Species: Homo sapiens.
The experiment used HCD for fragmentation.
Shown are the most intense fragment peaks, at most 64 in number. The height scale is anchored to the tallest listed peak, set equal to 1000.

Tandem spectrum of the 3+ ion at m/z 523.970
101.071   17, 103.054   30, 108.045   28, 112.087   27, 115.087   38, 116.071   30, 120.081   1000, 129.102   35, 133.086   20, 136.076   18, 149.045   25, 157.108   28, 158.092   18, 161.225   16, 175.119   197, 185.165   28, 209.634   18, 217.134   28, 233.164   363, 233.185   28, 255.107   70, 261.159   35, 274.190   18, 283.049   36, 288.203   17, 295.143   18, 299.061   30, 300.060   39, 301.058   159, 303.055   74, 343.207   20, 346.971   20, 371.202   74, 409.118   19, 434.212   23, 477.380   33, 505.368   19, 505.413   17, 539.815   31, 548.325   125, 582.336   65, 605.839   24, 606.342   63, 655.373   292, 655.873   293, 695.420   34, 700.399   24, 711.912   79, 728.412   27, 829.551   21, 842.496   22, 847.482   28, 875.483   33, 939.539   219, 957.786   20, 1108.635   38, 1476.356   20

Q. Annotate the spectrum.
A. 175.119 [y1] | 288.203 [y2] | 582.336 [y4] | 695.420 [y5] | 842.496 [y6] | 939.539 [y7] | 548.325 [y8++] | 605.839 [y9++] | 655.373 [y10++] | 711.912 [y11++] | 261.159 [b2] | 728.412 [b6] | 875.483 [b7] | 157.108 [y1-H2O] | 158.092 [y1-NH3] | 539.815 [y8-NH3++] | 233.164 [a2] | 847.482 [a7] | 295.143 [internal FF] | 371.202 [internal VDR] | 112.087 [imm(R-NH3)] | 120.081 [imm(F)] | 655.873 [y10++ iso1]

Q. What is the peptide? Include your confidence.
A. FIVDRPFLFFIR
Estimated probability: 0.99

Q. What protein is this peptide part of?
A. Glia-derived nexin (SERPINE2, P07093), residues 371 to 382.

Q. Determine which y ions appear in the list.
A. y1, y2, y4, y5, y6, y7, y8, y9, y10 and y11.